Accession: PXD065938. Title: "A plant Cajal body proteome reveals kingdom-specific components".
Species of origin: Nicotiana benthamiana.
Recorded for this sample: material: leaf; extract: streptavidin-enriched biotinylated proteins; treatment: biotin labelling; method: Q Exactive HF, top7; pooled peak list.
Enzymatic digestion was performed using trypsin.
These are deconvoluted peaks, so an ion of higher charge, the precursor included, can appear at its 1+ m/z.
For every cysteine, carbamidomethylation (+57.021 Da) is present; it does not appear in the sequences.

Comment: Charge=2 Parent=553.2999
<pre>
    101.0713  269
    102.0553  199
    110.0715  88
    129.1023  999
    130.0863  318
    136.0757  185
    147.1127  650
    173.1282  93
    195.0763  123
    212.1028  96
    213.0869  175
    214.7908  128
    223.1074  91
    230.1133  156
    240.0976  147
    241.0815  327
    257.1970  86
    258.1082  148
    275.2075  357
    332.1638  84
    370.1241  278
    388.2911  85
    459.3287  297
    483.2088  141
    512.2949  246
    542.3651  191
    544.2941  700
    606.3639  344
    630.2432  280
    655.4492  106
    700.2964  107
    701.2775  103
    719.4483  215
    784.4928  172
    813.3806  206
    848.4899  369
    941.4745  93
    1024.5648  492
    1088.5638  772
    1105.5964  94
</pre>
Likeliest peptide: QEELM(+15.99)ALKK
Est. probability: 99%
Other possibilities: none
Mods: oxidation on M5
Monoisotopic mass: 1104.5849 Da
Cleavages seen: 7 of 8
Source protein: Keratin, type I cytoskeletal 9 (KRT9, P35527)
Residues: 282-290
Observed mass: 1104.585 Da
Order not fixed by the main ion series: Q1-E2
Annotation:
<pre>
    101.0713  269 (a1)
    102.0553  199 (immonium E)
    110.0715  88 (unassigned)
    129.1023  999 (y1-H2O)
    130.0863  318 (y1-NH3)
    136.0757  185 (unassigned)
    147.1127  650 (y1)
    173.1282  93 (unassigned)
    195.0763  123 (unassigned)
    212.1028  96 (unassigned)
    213.0869  175 (unassigned)
    214.7908  128 (unassigned)
    223.1074  91 (unassigned)
    230.1133  156 (a2)
    240.0976  147 (b2-H2O)
    241.0815  327 (b2-NH3)
    257.1970  86 (y2-H2O)
    258.1082  148 (b2)
    275.2075  357 (y2)
    332.1638  84 (int(LM(+15.99)A))
    370.1241  278 (b3-NH3)
    388.2911  85 (y3)
    459.3287  297 (y4)
    483.2088  141 (b4-NH3)
    512.2949  246 (unassigned)
    542.3651  191 (y5-CH4SO)
    544.2941  700 (precursor-H2O++)
    606.3639  344 (y5)
    630.2432  280 (b5-NH3)
    655.4492  106 (y6-CH4SO)
    700.2964  107 (b6-H2O)
    701.2775  103 (b6-NH3)
    719.4483  215 (y6)
    784.4928  172 (y7-CH4SO)
    813.3806  206 (b7-H2O)
    848.4899  369 (y7)
    941.4745  93 (b8-H2O)
    1024.5648  492 (unassigned)
    1088.5638  772 (unassigned)
    1105.5964  94 (precursor)
</pre>